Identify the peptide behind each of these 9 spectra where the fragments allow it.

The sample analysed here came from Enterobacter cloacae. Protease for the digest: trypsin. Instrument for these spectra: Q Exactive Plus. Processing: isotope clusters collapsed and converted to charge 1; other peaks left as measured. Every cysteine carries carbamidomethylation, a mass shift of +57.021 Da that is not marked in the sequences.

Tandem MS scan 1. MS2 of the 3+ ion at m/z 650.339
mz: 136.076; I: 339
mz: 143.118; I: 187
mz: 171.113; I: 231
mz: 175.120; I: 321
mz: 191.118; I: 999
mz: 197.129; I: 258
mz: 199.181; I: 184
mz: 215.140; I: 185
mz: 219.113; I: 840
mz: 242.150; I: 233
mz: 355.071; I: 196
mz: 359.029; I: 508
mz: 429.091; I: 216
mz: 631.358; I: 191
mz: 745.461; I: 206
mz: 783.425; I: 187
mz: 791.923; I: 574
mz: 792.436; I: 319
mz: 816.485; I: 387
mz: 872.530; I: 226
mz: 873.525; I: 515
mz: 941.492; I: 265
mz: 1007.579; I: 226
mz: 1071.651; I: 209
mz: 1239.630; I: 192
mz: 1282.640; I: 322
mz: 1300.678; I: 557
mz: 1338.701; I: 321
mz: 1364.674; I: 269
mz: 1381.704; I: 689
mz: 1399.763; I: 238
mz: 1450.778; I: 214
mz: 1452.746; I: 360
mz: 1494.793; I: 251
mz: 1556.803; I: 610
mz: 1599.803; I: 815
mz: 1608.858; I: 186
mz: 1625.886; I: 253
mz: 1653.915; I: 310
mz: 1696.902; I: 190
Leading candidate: none found

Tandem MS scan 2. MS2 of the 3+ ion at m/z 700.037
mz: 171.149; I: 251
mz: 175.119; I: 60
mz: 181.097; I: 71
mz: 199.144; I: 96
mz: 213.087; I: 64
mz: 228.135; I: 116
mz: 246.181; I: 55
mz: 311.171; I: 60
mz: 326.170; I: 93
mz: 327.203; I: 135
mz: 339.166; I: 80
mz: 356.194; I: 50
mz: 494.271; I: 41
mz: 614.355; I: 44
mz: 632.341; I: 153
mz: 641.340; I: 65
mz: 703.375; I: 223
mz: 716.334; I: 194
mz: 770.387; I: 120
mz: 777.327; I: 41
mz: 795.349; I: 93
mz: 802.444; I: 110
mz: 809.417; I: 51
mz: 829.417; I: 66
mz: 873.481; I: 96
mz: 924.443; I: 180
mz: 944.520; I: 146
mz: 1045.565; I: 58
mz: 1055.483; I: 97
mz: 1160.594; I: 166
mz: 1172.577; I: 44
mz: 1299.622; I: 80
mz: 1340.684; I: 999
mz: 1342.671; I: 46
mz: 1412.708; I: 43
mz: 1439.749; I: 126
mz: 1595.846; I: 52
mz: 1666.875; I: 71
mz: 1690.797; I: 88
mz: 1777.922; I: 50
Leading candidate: not identified

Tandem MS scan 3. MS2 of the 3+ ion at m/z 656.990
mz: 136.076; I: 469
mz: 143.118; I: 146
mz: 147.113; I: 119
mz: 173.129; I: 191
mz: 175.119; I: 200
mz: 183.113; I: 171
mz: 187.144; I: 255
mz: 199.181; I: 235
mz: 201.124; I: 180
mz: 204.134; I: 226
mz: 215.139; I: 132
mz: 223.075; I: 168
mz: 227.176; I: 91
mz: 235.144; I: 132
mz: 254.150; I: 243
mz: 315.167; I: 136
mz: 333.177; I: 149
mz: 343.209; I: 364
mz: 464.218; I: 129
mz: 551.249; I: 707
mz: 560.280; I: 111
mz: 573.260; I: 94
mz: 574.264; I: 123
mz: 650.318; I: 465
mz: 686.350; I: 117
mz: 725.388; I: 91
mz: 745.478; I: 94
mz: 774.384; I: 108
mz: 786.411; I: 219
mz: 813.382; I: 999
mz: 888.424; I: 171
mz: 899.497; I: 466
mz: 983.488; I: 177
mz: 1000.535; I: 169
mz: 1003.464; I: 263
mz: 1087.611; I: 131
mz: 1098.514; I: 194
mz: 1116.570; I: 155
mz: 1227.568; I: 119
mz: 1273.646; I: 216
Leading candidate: VTAVEAK(+43.01)EDGIYVSMEGK, probability 0.90
Molecular formula: C84H137N21O31S; Share of listed intensity explained: 53%
Fragment ions:
136.076,imm(Y)
147.113,y1
173.129,a2
183.113,b2-H2O
201.124,b2
204.134,y2
254.150,b3-H2O
315.167,y3-H2O
333.177,y3
464.218,y4
551.249,y5
650.318,y6
725.388,b7-NH3
813.382,y7
983.488,y9
1098.514,y10
1227.568,y11

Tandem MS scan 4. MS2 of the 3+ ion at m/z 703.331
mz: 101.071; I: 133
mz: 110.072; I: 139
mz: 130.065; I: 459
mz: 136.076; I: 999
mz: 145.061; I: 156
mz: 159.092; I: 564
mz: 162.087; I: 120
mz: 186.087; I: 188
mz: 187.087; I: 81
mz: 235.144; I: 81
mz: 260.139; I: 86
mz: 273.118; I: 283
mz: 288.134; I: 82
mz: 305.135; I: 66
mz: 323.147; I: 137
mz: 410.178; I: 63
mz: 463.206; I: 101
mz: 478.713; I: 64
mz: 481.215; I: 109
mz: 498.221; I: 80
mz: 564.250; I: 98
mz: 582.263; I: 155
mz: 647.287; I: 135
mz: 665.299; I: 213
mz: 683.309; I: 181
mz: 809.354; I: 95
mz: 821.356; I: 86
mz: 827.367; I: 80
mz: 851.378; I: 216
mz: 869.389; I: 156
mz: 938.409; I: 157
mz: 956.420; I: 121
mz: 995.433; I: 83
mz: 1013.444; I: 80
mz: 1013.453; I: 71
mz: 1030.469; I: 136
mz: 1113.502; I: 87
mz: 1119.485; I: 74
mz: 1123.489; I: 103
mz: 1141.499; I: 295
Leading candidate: no confident match

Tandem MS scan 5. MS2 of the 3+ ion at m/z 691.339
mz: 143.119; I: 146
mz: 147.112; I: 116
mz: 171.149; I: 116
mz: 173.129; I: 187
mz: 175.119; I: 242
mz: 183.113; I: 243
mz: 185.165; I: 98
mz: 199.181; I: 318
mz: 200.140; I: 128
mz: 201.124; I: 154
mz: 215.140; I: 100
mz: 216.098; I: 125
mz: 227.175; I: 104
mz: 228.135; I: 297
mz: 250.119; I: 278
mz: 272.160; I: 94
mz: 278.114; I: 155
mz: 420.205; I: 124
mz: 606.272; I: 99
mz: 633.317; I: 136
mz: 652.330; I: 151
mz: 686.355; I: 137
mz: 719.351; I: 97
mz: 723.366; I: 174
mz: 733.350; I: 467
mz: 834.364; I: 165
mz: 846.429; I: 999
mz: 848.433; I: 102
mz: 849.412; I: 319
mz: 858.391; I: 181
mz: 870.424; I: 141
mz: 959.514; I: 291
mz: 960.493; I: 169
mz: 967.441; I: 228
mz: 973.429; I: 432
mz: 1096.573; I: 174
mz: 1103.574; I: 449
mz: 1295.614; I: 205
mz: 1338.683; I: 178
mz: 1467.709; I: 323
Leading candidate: VVTASDSSGTVVDEAGFTAEK at M+2, probability 0.60 / none of these, probability 0.40
Fragment ions:
147.112,y1
171.149,a2
652.330,y6
723.366,y7
967.441,y9

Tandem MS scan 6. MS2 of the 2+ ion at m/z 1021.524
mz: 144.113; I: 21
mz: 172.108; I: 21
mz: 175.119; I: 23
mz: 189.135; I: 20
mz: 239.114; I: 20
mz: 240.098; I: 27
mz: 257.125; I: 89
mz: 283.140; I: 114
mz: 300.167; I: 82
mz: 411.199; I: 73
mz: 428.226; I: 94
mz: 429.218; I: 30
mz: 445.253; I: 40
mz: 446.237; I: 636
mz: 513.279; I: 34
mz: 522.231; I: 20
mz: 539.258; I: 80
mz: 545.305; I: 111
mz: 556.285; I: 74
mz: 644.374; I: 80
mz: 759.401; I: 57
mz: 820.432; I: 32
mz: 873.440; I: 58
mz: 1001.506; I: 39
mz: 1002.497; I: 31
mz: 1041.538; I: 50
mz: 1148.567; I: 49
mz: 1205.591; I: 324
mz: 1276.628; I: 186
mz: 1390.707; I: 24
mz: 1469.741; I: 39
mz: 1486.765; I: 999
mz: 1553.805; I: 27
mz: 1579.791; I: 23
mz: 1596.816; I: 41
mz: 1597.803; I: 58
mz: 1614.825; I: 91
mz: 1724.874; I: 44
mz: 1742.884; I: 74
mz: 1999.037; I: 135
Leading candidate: (+43.01)-KQQQPLAGFQNDVVPSSR, probability 0.70 / K(+43.01)QQQPLAGFQNDVVPSSR, probability 0.15
The fragments leave the site open.
Protein's organism: Enterobacter cloacae
Fragment ions for the first candidate:
144.113,a1
172.108,b1
175.119,y1
257.125,internal-QQ
283.140,b2-NH3
300.167,b2
411.199,b3-NH3
428.226,b3
446.237,y4
539.258,b4-NH3
545.305,y5
556.285,b4
644.374,y6
759.401,y7
820.432,b7-NH3
873.440,y8
1001.506,y9
1148.567,y10
1205.591,y11
1276.628,y12
1469.741,y14-NH3
1486.765,y14
1579.791,b14-NH3
1596.816,b14
1597.803,y15-NH3
1614.825,y15
1724.874,y16-H2O
1742.884,y16

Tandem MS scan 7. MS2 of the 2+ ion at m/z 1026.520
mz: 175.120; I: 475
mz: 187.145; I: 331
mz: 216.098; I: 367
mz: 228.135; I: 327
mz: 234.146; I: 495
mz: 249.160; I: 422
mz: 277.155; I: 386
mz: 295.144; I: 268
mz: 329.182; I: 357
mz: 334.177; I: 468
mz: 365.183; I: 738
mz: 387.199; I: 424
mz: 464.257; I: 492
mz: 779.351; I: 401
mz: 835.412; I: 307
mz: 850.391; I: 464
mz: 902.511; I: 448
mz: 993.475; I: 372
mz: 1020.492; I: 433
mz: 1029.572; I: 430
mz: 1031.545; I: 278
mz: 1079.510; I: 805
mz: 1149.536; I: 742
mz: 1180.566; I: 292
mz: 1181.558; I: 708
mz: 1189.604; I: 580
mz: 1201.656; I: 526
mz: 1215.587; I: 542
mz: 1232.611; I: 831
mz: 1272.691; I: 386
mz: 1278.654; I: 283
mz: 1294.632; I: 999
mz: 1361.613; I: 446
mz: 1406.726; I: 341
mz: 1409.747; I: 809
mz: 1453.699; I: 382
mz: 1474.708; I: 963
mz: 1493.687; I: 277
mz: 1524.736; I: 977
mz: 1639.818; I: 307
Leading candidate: FFAFEHAGIEPDIIVMSK at M+1, probability 0.99
Molecular formula: C97H143N21O26S; Share of listed intensity explained: 40%
Fragment ions:
234.146,y2
295.144,b2
365.183,y3
464.257,y4
779.351,b6
850.391,b7
902.511,y8
1020.492,b9
1031.545,y9
1149.536,b10
1201.656,y11
1272.691,y12
1361.613,b12
1409.747,y13
1474.708,b13

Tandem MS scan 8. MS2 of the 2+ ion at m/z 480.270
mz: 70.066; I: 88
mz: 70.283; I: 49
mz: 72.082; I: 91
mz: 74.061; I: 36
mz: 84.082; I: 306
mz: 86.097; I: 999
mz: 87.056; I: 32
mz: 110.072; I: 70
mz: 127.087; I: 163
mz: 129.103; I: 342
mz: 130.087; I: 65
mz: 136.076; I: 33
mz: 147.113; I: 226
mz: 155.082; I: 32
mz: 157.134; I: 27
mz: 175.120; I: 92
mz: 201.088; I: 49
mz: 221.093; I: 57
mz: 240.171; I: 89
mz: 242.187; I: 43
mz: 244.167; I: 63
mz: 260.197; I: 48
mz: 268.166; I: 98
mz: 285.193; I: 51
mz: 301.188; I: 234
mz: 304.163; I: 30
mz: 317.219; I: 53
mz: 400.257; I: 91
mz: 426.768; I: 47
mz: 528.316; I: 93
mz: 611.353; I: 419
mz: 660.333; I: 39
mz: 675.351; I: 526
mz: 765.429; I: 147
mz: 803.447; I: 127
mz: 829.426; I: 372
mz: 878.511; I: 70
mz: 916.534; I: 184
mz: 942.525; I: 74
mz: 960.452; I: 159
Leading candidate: (+43.01)-LKM(+15.99)QVGPK, probability 0.45 / LK(+43.01)M(+15.99)QVGPK, probability 0.40 / none of these, probability 0.15
The fragments leave the site open.
Fragment ions for the first candidate:
70.066,imm(P)
72.082,imm(V)
84.082,imm(K-NH3)
86.097,imm(L/I)
127.087,internal-GP-CO
129.103,a1
130.087,y1-NH3
147.113,y1
155.082,internal-GP
244.167,y2
268.166,b2-NH3
285.193,b2
301.188,y3
400.257,y4
528.316,y5
611.353,y6-CH4SO
675.351,y6
803.447,y7

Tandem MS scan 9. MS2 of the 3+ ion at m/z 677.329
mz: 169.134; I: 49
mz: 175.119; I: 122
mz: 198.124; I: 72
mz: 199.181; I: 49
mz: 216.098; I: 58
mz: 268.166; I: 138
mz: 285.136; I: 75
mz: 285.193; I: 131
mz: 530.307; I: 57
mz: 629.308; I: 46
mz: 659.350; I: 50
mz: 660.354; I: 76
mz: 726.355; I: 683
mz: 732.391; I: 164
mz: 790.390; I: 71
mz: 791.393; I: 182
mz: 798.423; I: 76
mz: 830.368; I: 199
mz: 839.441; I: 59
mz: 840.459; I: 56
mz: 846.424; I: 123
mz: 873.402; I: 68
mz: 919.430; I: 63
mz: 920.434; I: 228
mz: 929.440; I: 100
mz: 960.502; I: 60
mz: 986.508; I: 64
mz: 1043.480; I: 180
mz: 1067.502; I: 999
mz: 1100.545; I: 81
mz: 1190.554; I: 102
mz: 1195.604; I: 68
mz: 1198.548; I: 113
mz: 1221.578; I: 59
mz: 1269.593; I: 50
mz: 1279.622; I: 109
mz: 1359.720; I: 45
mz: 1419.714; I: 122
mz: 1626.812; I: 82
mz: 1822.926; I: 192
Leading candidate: HFTVDTEVNFLPTHTDR at M+1, probability 0.99
Molecular formula: C90H133N25O29; Share of listed intensity explained: 33%; Protein's organism: Enterobacter cloacae
Fragment ions:
175.119,y1
285.136,b2
629.308,y5
726.355,y6
830.368,b7
839.441,y7
919.430,b16-NH3++
929.440,b8
986.508,y8
1043.480,b9
1100.545,y9
1190.554,b10